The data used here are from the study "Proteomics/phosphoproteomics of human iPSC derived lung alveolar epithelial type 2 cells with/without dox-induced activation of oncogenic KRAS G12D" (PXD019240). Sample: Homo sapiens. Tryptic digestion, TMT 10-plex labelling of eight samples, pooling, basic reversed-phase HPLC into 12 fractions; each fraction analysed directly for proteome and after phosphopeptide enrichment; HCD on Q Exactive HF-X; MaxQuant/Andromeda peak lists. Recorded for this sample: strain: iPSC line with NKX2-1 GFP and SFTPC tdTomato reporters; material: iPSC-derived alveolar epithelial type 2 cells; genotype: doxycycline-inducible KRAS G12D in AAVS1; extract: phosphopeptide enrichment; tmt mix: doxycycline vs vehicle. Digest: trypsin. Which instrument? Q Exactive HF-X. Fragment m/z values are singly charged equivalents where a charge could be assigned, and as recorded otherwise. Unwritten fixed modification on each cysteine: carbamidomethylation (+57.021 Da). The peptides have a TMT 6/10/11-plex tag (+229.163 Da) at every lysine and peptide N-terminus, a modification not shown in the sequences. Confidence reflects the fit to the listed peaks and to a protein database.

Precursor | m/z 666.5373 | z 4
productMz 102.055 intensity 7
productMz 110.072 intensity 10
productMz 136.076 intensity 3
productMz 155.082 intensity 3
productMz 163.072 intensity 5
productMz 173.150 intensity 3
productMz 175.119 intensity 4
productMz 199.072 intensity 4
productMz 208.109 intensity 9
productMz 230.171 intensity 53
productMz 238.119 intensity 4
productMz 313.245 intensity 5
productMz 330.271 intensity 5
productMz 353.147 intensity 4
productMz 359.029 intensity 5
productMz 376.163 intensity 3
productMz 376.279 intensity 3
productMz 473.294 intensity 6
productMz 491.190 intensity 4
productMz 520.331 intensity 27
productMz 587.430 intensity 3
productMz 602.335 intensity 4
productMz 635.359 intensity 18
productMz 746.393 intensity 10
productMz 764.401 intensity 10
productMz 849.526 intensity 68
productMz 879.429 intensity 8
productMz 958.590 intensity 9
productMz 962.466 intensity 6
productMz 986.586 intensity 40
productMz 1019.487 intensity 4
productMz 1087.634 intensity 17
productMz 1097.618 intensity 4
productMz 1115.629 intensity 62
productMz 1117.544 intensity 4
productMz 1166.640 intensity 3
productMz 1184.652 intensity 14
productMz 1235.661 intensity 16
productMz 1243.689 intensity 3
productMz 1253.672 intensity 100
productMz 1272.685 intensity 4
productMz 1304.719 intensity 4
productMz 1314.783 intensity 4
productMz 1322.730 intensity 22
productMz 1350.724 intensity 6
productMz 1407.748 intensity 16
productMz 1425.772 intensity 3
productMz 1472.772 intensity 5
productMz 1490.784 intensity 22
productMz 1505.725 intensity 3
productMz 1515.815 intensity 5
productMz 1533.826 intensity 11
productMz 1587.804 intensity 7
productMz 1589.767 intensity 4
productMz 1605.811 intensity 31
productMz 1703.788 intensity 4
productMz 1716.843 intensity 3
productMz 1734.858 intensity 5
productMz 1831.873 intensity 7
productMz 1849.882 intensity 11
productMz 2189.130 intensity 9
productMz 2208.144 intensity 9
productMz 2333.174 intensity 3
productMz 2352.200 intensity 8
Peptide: KFDHES(ph)S(ph)PGT(ph)DEDKSG (confidence 95%)
PTMs: phosphorylation on S6, phosphorylation on S7 and phosphorylation on T10
Calculated monoisotopic mass: 2662.1211 Da
Precursor error: -0.4 ppm
Intensity explained: 49%
Backbone bonds with an ion: 9 of 15
Measured neutral mass: 2662.120 Da
Marked peaks:
y2+ 163.07
y3+ 520.33
y4+ 635.36
y5+ 764.40
y6+ 879.43
b1+ 587.43
b3+ 849.53
b4+ 986.59
b5+ 1115.63
y5-H2O+ 746.39
y7-H3PO4+ 962.47
y8-H3PO4+ 1019.49
b5-H2O+ 1097.62
b6-H3PO4+ 1184.65
b9-H3PO4+ 1505.73
a4+ 958.59
a5+ 1087.63
int. EDK 602.34
immonium E 102.06
immonium H 110.07
cleaved tag 230.17